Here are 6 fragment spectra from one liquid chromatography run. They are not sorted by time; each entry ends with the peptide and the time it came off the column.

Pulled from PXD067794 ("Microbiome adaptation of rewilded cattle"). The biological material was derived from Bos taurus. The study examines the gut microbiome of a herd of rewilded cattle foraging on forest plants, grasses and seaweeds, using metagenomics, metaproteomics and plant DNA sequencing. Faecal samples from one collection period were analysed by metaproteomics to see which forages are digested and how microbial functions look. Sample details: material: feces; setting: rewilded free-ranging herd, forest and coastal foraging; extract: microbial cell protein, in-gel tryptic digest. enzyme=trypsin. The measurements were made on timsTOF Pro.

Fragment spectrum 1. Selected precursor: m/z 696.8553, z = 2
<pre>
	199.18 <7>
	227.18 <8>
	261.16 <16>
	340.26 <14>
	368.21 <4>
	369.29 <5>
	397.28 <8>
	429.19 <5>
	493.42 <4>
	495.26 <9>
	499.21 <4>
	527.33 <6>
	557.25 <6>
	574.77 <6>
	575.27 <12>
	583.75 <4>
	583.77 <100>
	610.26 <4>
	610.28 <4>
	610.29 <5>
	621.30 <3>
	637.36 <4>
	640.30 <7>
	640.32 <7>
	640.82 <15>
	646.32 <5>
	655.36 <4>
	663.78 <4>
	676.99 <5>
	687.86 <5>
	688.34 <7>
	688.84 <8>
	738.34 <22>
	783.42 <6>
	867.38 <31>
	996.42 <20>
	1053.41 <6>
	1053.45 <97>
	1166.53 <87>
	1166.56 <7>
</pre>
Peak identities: y3 (261.16), y5 (495.26), y6 (610.28), y7 (738.34), y8 (867.38), y9 (996.42), y10 (1053.45), y11 (1166.53), y11 2+ (583.77), y12 2+ (640.32), b2 (227.18), b3 (340.26), b4 (397.28), b6 (655.36), b7 (783.42), y11-H2O 2+ (574.77), y11-NH3 2+ (575.27), b6-H2O (637.36), a2 (199.18), a4 (369.29), prec-H2O 2+ (687.86), prec-NH3 2+ (688.34), prec-NH3 2+ 13C (688.84)
Interpretation: IILGQ[Deamidated]EQDSFGGK
Confidence in the match: 99%
Recorded at 37.0 min

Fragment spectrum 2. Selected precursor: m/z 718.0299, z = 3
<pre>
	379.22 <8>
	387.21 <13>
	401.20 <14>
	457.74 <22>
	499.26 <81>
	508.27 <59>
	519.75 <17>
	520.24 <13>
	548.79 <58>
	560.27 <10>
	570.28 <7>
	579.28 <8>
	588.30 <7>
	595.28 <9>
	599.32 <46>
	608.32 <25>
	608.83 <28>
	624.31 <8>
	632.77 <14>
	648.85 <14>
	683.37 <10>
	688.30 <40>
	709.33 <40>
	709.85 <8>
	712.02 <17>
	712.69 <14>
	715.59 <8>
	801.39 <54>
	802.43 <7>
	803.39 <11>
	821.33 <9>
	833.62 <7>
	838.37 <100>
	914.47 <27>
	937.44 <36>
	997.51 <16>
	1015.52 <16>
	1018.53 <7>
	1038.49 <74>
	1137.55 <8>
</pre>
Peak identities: y5 (595.28), y6 (709.33), y7 (838.37), y8 (937.44), y9 (1038.49), y9 2+ (519.75), y10 (1137.55), b3 (401.20), b6 (688.30), b7 (801.39), b8 (914.47), b8 2+ (457.74), b9 (1015.52), b9 2+ (508.27), b11 2+ (608.32), y7-NH3 (821.33), y10-H2O 2+ (560.27), b9-H2O (997.51), b9-H2O 2+ (499.26), b10-H2O 2+ (548.79), b11-H2O 2+ (599.32), b12-H2O 2+ (648.85), prec-H2O 3+ (712.02), b11 2+ 13C (608.83)
Interpretation: M[Oxidation]RPATDILTVTVENSQ[Deamidated]GFR
Confidence in the match: 85%
Close rivals: MRP[Oxidation]ATDILTVTVENSQ[Deamidated]GFR, probability 5%
Recorded at 52.9 min

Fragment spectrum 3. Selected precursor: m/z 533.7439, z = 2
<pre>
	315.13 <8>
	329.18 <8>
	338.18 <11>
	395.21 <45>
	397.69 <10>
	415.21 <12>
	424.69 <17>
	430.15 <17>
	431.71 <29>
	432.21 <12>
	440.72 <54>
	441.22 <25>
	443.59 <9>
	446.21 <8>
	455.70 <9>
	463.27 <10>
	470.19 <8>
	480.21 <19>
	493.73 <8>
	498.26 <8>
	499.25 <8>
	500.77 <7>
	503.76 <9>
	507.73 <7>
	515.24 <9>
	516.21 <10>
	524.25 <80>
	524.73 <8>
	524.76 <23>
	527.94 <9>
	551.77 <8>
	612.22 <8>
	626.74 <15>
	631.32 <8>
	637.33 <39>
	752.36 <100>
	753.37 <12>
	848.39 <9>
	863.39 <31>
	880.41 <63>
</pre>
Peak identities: y2 (338.18), y3 (395.21), y4 (524.25), y5 (637.33), y6 (752.36), y7 (880.41), y7 2+ (440.72), b3 (315.13), b4 (430.15), y7-NH3 (863.39), y7-H2O 2+ (431.71), prec-H2O 2+ (524.73)
Interpretation: GQ[Deamidated]QDLEGYR
Confidence in the match: 98%
Recorded at 15.6 min

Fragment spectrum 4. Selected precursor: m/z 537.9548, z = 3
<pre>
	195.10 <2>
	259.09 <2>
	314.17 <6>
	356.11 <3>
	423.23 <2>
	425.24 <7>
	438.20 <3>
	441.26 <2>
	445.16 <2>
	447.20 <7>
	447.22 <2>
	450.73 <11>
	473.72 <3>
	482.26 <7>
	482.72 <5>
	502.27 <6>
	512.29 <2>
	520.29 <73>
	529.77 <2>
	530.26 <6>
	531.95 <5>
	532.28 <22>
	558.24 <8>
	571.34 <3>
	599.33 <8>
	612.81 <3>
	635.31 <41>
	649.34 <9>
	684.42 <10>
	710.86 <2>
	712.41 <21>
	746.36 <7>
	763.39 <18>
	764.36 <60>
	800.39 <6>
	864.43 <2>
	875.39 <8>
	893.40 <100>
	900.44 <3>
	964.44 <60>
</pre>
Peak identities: y4 (502.27), y5 (649.34), y6 (763.39), y7 (900.44), y7 2+ (450.73), b4 (441.26), b5 (512.29), b6 (599.33), b7 (712.41), b8 2+ (425.24), b9 2+ (482.26), b11 2+ (612.81), y6-NH3 (746.36), b13-NH3 2+ (710.86), a6 (571.34), a7 (684.42), prec-H2O 3+ (531.95), prec-NH3 3+ (532.28)
Interpretation: RGNLASIHNFNVNR
Confidence in the match: 99%
Recorded at 22.5 min

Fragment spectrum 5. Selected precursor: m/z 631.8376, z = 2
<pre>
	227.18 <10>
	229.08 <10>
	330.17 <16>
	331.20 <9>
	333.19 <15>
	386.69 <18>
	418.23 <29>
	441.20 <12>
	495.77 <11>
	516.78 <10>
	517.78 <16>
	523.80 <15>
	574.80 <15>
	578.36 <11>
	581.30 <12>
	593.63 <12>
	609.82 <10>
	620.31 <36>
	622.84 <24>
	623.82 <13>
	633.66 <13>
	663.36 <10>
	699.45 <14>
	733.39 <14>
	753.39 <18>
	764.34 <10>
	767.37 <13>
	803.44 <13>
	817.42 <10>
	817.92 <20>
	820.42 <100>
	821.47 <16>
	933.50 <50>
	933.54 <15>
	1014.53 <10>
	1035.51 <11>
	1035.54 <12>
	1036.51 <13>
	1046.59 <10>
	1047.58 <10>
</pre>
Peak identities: y3 (331.20), y4 (418.23), y5 (620.31), y6 (733.39), y7 (820.42), y8 (933.50), y9 (1046.59), y9 2+ (523.80), b3 (330.17), IL internal (227.18), y9 13C (1047.58)
Interpretation: SEILSLW[Oxidation]SPSK
Confidence in the match: 90%
Recorded at 48.8 min

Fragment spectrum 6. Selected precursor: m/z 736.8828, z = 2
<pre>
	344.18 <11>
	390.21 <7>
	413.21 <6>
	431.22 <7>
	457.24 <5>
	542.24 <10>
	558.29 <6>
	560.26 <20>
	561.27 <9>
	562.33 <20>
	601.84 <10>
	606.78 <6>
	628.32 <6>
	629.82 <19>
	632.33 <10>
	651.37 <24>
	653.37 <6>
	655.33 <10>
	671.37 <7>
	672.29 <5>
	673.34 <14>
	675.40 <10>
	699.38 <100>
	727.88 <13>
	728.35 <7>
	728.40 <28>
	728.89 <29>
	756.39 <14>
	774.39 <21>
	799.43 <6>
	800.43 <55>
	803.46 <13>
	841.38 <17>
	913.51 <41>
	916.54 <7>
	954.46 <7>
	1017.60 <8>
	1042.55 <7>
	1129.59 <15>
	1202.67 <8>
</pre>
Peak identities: y6 (699.38), y7 (800.43), y8 (913.51), y9 (1042.55), y10 (1129.59), y11 2+ (629.82), b3 (344.18), b4 (431.22), b5 (560.26), b6 (673.34), b7 (774.39), y4-NH3 (457.24), b4-H2O (413.21), b5-H2O (542.24), b6-H2O (655.33), prec-H2O 2+ (727.88)
Interpretation: TLESQ[Deamidated]LTPQAVER
Confidence in the match: 99%
Recorded at 38.8 min